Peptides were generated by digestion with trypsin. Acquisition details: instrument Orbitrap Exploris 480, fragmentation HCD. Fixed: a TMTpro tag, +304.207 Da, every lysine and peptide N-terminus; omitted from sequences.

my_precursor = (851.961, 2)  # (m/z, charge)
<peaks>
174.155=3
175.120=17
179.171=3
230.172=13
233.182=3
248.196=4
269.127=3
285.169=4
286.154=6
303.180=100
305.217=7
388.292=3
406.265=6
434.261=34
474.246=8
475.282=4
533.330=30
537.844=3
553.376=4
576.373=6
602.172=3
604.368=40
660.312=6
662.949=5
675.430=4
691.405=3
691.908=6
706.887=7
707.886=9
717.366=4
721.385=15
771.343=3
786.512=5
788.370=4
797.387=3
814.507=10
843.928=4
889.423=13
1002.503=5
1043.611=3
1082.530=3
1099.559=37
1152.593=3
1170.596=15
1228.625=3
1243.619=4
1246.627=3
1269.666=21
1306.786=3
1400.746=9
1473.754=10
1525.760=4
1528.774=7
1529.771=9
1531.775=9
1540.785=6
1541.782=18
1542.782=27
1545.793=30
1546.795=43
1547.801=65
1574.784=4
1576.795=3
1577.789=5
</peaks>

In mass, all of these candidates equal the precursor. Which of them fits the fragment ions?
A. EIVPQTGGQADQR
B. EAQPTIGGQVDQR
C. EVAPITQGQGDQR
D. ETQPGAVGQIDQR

It's C: EVAPITQGQGDQR.

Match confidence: 99%
What each peak is: y1 (175.12) | y2 (303.18) | y6 (660.31) | y7 (788.37) | y8 (889.42) | y9 (1002.50) | y10 (1099.56) | y11 (1170.60) | y12 (1269.67) | b1 (434.26) | b2 (533.33) | b3 (604.37) | b5 (814.51) | b7 (1043.61) | b11 (1400.75) | y2-18 (285.17) | y2-17 (286.15) | y7-17 (771.34) | y10-17 (1082.53) | y11-18 (1152.59) | a1 (406.27) | a3 (576.37) | a5 (786.51) | intact tag (305.22)